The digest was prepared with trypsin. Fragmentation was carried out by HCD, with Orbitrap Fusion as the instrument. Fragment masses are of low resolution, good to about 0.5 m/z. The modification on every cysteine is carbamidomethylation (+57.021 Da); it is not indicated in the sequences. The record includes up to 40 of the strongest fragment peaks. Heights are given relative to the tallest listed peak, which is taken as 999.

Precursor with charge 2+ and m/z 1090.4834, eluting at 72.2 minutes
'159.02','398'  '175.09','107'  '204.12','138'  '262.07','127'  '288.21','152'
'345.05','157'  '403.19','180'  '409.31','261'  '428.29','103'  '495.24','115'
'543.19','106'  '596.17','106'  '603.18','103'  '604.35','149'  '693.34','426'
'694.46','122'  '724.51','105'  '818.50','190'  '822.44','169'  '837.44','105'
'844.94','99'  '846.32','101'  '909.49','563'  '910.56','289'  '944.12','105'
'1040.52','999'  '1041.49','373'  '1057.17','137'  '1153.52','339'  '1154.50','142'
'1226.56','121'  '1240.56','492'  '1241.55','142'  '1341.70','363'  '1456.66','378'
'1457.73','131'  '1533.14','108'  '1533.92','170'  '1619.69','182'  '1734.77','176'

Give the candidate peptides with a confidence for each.
SAWTDYDTSIMSEGGGIFSR
How sure: very strong

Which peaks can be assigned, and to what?
y10 = 1040.52; y9 = 909.49; y12 = 1240.56; y7 = 693.34; y14 = 1456.66; y10+i = 1041.49; y13 = 1341.70; y11 = 1153.52; y9+i = 910.56; y3 = 409.31; y15 = 1619.69; y16 = 1734.77; y8 = 822.44; b3 = 345.05; y11+i = 1154.50; y12+i = 1241.55; y14+i = 1457.73; y2 = 262.07; y7+i = 694.46; y1 = 175.09; b5-H2O = 543.19; b4-H2O = 428.29

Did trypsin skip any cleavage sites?
None.